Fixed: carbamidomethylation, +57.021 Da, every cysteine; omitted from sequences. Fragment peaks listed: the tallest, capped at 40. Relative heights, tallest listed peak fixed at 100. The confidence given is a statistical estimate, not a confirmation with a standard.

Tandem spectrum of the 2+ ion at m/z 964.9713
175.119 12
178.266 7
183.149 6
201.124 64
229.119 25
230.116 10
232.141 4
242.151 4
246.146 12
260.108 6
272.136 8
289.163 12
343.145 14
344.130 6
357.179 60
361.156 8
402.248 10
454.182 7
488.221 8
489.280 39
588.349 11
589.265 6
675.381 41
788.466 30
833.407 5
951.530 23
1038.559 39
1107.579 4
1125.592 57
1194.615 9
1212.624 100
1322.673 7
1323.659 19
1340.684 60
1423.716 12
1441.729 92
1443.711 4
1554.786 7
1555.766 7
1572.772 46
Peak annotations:
y1 175.119
y2 232.141
y3 289.163
y4 402.248
y5 489.280
y6 588.349
y7 675.381
y8 788.466
y9 951.530
y10 1038.559
y11 1125.592
y12 1212.624
y13 1340.684
y14 1441.729
y15 1572.772
b2 229.119
b3 357.179
b4 488.221
b5 589.265
y3-NH3 272.136
y11-H2O 1107.579
y12-H2O 1194.615
y13-H2O 1322.673
y13-NH3 1323.659
y14-H2O 1423.716
a2 201.124
internal TQ 230.116
internal IQ 242.151
internal QM 260.108
internal QMT-H2O 343.145
internal QMT 361.156
Putative peptide: DIQMTQSSSYLSVSLGGR (0.99)
Formula: C80H133N23O30S; Error: -1.5 ppm; Matched intensity: 93%; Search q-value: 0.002; Source protein: Immunoglobulin kappa chain variable 13-85 (Igkv13-85, A0A075B666); Organism: Mus musculus; Stretches of unproven order: D1-I2

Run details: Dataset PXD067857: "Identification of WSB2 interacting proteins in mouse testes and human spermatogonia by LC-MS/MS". The study covers Homo sapiens and Mus musculus. Recorded for this sample: material: testis lysate; treatment: control IgG pull-down. The digestion used trypsin. Mass spectrometer used: Orbitrap Fusion Lumos. Note that fragments of known charge are reported as if singly charged.